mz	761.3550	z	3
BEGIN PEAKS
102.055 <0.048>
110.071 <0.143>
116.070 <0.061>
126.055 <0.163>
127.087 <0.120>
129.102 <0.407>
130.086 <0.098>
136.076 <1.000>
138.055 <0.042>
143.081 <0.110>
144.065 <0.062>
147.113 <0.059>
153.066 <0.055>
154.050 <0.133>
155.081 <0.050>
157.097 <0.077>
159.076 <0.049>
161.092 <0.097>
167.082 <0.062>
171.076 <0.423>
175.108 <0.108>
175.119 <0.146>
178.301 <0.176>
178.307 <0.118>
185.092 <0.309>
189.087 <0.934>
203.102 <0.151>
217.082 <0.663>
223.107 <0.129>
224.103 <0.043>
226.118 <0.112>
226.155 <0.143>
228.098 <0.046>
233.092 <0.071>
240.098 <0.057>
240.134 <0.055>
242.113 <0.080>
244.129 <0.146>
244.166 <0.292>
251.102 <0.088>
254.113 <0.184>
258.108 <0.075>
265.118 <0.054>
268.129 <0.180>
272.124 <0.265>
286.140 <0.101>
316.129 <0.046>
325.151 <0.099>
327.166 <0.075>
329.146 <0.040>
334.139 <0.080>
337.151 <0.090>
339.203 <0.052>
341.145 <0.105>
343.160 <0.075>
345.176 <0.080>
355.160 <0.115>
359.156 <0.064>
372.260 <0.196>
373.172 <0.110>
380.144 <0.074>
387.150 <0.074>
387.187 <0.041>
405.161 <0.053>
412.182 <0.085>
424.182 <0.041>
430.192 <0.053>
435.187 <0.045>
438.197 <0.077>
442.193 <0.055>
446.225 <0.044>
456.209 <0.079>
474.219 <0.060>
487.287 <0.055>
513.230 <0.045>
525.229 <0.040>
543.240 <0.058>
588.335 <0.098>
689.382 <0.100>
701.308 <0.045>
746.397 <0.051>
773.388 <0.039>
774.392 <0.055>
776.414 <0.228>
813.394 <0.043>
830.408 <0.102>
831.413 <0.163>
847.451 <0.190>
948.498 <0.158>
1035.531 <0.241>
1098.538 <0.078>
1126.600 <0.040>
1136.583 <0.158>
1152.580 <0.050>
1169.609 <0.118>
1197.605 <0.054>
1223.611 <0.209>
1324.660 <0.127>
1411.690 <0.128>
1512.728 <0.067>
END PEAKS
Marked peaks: 147.113: y1 +K, 244.166: y2 +P, 372.260: y3 +K, 487.287: y4 +D, 588.335: y5 +T, 689.382: y6 +T, 776.414: y7 +S, 847.451: y8 +A, 948.498: y9 +T, 1035.531: y10 +S, 1136.583: y11 +T, 1223.611: y12 +S, 1324.660: y13 +T, 1411.690: y14 +S, 1512.728: y15 +T, 217.082: b2 +SE, 380.144: b3 +Y, 129.102: y1-H2O, 130.086: y1-NH3, 226.155: y2-H2O, 189.087: a2, 327.166: int. TDK-H2O, 345.176: int. TDK, 405.161: int. STTD, 446.225: int. TTDK, 102.055: imm(E), 136.076: imm(Y)
Likeliest peptide: SEYSTTTTSTSTSTASTTDKPK (almost certain, 99%)
Molecular formula: C92H152N24O43; Theoretical neutral mass: 2281.0445 Da; Mass error: -0.6 ppm; Share of listed intensity explained: 47%; Bonds covered: 17 of 21; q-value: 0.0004; Protein match: Calponin-homology (CH) domain-containing protein (O3P69_019218, A0AAW0SWZ8); Precursor neutral mass: 2281.043 Da; Order not shown by the fragments: S1-E2, S4-T7

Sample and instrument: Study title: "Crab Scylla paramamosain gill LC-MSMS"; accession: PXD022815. Material from Scylla paramamosain was analysed. Protease for the digest: trypsin. Instrument: Orbitrap Fusion Lumos; fragmentation: HCD.